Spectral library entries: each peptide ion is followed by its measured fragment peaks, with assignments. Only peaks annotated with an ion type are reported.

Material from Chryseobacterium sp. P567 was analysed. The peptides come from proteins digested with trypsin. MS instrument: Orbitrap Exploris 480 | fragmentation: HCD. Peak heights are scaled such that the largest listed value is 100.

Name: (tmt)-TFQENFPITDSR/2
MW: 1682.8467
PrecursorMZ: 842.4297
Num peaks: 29
120.081 7 imm F
158.092 5 y1-NH3
175.119 13 y1
230.170 25 intact tag
245.124 8 y2-NH3
262.151 100 y2
303.223 7 a1
331.218 16 b1
450.291 5 a2
461.199 4 y4-NH3
478.225 4 y4
478.286 10 b2
578.350 4 a3
606.344 13 b3
671.336 4 y6-NH3
688.362 14 y6
707.392 5 a4
735.386 16 b4
821.431 5 a5
833.422 9 precursor-H2O^2+
835.428 6 y7
849.428 29 b5
949.471 10 y8
968.501 15 a6
996.497 30 b6
1078.515 7 y9
1189.543 3 y10-NH3
1353.641 11 y11
1422.709 18 b10
Confidence: confident